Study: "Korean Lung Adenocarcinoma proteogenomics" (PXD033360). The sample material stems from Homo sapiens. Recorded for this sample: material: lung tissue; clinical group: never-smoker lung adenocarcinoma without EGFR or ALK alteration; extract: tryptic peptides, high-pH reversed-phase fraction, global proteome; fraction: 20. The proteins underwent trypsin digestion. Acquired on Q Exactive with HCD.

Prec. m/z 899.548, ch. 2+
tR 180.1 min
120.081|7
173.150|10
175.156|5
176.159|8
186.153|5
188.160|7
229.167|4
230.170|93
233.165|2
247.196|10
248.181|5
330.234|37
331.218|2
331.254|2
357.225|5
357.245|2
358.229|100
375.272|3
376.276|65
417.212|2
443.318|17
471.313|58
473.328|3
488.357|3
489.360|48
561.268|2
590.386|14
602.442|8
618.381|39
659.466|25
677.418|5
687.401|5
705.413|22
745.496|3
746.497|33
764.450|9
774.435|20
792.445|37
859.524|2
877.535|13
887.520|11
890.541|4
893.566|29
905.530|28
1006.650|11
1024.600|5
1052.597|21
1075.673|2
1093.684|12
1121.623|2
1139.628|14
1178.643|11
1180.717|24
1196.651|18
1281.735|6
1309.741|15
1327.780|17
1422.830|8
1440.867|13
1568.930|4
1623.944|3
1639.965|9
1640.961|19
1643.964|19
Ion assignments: 376.276 y1 +K[TMT6plex], 489.360 y2 +L, 602.442 y3 +I, 659.466 y4 +G, 746.497 y5 +S, 893.566 y6 +F, 1006.650 y7 +L, 1093.684 y8 +S, 1180.717 y9 +S, 1327.780 y10 +F, 1440.867 y11 +L, 358.229 b1 +[TMT6plex]-Q, 471.313 b2 +L, 618.381 b3 +F, 705.413 b4 +S, 792.445 b5 +S, 905.530 b6 +L, 1052.597 b7 +F, 1139.628 b8 +S, 1196.651 b9 +G, 1309.741 b10 +I, 1422.830 b11 +L, 1075.673 y8-H2O, 687.401 b4-H2O, 774.435 b5-H2O, 887.520 b6-H2O, 1121.623 b8-H2O, 1178.643 b9-H2O, 330.234 a1, 443.318 a2, 590.386 a3, 677.418 a4, 764.450 a5, 877.535 a6, 1024.600 a7, 1281.735 a10, 890.541 p-H2O²⁺, 120.081 imm. F, 230.170 whole tag
Peptide candidates:
  [TMT6plex]-QLFSSLFSGILK[TMT6plex] (confidence 0.99)
Modifications: a TMT 6/10/11-plex tag on the N-terminus and a TMT 6/10/11-plex tag on K12 | Formula: C80[13C]8H142N16[15N]2O21 | Matched intensity: 87% | Bond coverage: 11 of 11 | Protein match: DNA-dependent protein kinase catalytic subunit (PRKDC, P78527) | Residues: 2807-2818 | Organism: Homo sapiens | Residues the ladder does not order: none